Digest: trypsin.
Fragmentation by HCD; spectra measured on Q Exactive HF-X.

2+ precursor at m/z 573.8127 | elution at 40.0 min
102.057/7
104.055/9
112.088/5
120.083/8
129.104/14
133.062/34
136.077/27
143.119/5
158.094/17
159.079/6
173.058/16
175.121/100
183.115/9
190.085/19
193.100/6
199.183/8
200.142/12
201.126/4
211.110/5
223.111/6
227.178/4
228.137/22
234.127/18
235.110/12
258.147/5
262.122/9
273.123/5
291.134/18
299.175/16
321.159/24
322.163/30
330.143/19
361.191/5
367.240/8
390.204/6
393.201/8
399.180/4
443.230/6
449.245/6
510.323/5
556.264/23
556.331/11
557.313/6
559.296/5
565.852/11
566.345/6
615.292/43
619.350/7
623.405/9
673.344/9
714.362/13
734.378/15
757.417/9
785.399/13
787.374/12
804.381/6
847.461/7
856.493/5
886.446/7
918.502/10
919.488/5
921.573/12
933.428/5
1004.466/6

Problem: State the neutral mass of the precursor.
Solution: Take the m/z, subtract 1.00728, multiply what remains by 2, and you get 1145.611 Da.

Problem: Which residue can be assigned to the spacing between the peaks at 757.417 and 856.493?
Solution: Delta = 99.076; match: valine (V) (residue mass 99.068).

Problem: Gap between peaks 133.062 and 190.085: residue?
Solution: Difference 57.023, in line with glycine (G) (residue mass 57.021).

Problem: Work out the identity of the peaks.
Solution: y1 = 133.062, y2 = 190.085, y3 = 291.134, y4 = 390.204, b2 = 200.142, b7 = 757.417, b8 = 856.493, y2-NH3 = 173.058, y3-H2O = 273.123, b2-NH3 = 183.115

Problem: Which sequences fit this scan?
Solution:
- AKDIDTIVTGN (confidence 99%)

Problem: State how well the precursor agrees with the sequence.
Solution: The deviation from the calculated m/z of 573.8037 is +15.7 ppm.